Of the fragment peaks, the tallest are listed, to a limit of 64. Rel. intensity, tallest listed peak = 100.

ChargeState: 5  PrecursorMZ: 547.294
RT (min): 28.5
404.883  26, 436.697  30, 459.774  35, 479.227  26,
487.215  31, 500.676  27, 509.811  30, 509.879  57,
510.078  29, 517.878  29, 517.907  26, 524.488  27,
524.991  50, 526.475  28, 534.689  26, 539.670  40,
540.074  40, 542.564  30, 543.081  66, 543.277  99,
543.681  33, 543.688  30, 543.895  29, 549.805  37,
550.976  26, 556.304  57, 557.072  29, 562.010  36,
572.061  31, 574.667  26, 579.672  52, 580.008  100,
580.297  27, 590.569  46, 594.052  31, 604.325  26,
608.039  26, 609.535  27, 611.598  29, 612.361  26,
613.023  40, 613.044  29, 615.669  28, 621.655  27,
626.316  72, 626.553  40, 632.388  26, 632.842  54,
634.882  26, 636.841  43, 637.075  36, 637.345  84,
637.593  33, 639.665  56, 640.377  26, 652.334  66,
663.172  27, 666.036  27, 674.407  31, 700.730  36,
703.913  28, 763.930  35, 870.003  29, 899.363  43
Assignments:
- y13++, 763.930
- y15+++ +PL, 579.672
- b7, 899.363
- b16+++, 639.665
- y10-NH3++, 556.304
- precursor-H2O^5, 543.688
- precursor-NH3^5, 543.895
- y15+++ 13C, 580.008
Possible identities: {"STWHYSHPPLLERLQALKNAKQD": "60%"}
Observed mass: 2731.434 Da

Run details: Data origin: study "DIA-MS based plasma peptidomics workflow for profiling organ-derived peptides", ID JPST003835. The origin of the sample is Mus musculus. The peptides were analyzed without enzymatic digestion. The peptides were measured on timsTOF HT.